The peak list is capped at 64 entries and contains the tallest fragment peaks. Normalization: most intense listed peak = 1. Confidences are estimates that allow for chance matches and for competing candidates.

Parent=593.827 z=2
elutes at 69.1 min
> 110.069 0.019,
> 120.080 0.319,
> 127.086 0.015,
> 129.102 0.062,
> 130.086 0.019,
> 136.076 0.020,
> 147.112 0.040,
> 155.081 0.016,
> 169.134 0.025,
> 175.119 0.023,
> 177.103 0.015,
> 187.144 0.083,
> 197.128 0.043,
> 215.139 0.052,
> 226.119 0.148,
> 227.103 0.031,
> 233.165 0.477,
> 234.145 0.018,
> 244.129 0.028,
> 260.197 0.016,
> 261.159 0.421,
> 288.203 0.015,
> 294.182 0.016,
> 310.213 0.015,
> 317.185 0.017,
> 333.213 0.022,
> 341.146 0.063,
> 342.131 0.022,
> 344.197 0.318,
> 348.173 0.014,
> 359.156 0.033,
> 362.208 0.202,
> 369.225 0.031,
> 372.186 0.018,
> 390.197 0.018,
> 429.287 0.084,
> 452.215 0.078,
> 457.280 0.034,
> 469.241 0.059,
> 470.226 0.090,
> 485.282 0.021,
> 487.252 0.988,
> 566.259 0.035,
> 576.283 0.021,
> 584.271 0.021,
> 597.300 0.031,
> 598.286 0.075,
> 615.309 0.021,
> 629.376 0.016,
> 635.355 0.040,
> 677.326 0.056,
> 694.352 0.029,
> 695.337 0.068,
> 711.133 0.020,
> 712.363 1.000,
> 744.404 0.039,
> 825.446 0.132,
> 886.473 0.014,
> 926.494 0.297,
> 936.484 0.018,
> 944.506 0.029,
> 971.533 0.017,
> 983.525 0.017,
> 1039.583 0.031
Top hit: FLTLPQPENK (secure, 99%)
Modified residues: none; Elemental formula: C55H87N13O16; Matched intensity: 88%; Cleavages seen: 9 of 9; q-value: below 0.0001; Source protein: Glutamine synthetase (g.23099, A0A1B6FLE3)
Assigned peaks: 120.080: F immonium; 129.102: y1-18; 130.086: y1-17; 147.112: y1; 187.144: internal-LT-28; 197.128: internal-LT-18; 215.139: internal-LT; 226.119: internal-PQ; 227.103: internal-PE; 233.165: a2; 244.129: y2-17; 261.159: b2; 341.146: internal-PEN; 344.197: b3-18; 348.173: y6-17(2+); 362.208: b3; 372.186: y3-18; 390.197: y3; 452.215: internal-PQPE; 457.280: b4-18; 469.241: y4-18; 470.226: y4-17; 487.252: y4; 566.259: internal-PQPEN; 597.300: y5-18; 598.286: y5-17; 615.309: y5; 694.352: y6-18; 695.337: y6-17; 712.363: y6; 825.446: y7; 926.494: b8; 1039.583: y9

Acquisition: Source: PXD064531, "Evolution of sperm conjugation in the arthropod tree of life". Cleaved with trypsin. Instrument for these spectra: Orbitrap Fusion Lumos.